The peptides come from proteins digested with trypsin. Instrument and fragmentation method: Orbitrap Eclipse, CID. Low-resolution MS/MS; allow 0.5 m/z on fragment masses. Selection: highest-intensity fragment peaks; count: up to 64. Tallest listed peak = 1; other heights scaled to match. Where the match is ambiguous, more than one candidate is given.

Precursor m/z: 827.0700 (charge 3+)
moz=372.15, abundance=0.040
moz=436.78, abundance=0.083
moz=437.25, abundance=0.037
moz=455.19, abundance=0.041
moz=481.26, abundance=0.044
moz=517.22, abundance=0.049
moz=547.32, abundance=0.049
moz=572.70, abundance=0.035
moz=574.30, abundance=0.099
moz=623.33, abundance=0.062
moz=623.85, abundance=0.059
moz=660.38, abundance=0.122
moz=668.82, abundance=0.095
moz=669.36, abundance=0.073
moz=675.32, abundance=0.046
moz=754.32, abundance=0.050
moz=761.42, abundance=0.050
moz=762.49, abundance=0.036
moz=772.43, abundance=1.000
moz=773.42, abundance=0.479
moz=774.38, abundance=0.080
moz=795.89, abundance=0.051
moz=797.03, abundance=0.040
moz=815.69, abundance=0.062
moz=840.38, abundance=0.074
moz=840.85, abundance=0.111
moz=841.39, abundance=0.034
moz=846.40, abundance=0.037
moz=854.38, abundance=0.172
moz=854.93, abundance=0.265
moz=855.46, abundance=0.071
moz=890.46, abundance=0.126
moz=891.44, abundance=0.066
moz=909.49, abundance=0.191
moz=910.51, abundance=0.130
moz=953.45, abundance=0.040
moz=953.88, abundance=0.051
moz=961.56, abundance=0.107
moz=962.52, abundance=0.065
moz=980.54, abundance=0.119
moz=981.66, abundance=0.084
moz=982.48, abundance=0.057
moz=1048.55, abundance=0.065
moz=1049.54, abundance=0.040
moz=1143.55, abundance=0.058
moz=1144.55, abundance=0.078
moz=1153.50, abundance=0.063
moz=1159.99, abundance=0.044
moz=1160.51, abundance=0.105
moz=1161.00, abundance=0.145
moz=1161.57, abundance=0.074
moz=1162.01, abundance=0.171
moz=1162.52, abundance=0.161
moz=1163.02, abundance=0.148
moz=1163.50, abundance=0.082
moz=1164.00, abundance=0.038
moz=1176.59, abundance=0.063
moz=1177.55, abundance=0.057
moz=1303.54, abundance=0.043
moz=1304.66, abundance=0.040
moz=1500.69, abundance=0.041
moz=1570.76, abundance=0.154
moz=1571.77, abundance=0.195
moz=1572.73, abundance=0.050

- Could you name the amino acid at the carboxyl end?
  The residue is arginine (R).

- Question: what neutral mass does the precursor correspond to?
  Neutral mass = 3 × (m/z − 1.00728) = 2478.188 Da.

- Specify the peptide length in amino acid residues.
  20 residues.

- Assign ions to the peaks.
  517.22 is y5, 574.30 is y6 +G, 675.32 is y7 +T, 772.43 is y8 +P, 909.49 is y9 +H, 980.54 is y10 +A, 1143.55 is y11 +Y, 1303.54 is y12 +C(+57.02), 547.32 is b2 +(+304.21)-NQ, 660.38 is b3 +L, 761.42 is b4 +T, 890.46 is b5 +E, 961.56 is b6 +A, 1048.55 is b7 +S, 1176.59 is b8 +Q, 668.82 is b9 2+ +C(+57.02), 1570.76 is b11 +YA, 854.38 is b12 2+ +H, 953.45 is b14 2+ +PT, 754.32 is y8-H2O, 1500.69 is y14-H2O, 1571.77 is y15-H2O, 773.42 is y8 13C, 981.66 is y10 13C, 1049.54 is b7 13C, 1177.55 is b8 13C, 1304.66 is y12 13C

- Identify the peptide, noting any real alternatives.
  1) (+304.21)-NQLTEASQC(+57.02)YAHPTGPGSTR [0.99]

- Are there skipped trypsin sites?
  None were missed.

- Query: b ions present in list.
  b2, b3, b4, b5, b6, b7, b8, b9, b11, b12 and b14.

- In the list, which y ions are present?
  y5, y6, y7, y8, y9, y10, y11 and y12.